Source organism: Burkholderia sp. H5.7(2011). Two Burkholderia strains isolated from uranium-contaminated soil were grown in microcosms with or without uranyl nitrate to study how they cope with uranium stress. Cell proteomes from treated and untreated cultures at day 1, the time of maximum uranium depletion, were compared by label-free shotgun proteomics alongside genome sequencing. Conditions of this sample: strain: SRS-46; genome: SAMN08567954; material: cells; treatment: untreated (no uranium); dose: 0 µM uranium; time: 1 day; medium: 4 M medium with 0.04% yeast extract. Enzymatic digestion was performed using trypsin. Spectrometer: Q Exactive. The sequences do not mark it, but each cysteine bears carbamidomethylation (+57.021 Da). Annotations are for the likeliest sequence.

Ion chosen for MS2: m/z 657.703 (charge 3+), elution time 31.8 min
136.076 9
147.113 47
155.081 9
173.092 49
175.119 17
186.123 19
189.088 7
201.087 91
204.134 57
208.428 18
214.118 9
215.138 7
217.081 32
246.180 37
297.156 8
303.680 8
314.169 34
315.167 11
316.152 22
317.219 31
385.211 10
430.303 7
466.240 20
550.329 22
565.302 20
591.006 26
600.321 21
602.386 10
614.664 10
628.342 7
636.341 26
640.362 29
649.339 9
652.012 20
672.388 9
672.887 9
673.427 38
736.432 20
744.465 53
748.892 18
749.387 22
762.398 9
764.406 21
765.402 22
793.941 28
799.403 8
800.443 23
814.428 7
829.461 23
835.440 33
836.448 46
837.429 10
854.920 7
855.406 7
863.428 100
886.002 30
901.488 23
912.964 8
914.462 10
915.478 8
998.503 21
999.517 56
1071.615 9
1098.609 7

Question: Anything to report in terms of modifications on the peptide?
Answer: Modifications to report: none.

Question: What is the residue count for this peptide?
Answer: Length: 21 residues.

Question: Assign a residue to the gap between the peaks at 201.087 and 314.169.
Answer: A residue mass of 113.084, that of leucine or isoleucine (L/I), matches the observed gap of 113.082.

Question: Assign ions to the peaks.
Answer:
y(1)	147.11
y(2)	204.13
y(3)	317.22
y(4)	430.30
y(6)	602.39
y(7)	673.43
y(8)	744.47
y(12)	1071.62
y(15)++	672.39
y(16)++	736.43
y(17)++	793.94
y(18)++	829.46
y(19)++	886.00
y(19)+++	591.01
b(2)	201.09
b(3)	314.17
b(4)	385.21
b(6)	628.34
y(2)-H2O	186.12
b(17)-H2O++	762.40
a(2)	173.09
int. AAA	214.12
int. ADK	315.17
y(15)++ M+1	672.89

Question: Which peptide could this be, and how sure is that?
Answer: {"AELADKSGKGGNVAAATLIGK": "confident"}
Likely also present: TDVYAQAVYQR, 2+, precursor 657.33. Ions: y(1) 175.12, b(2) 217.08, b(3) 316.15, y(3) 466.24, y(6) 764.41, y(7) 835.44, y(8) 998.50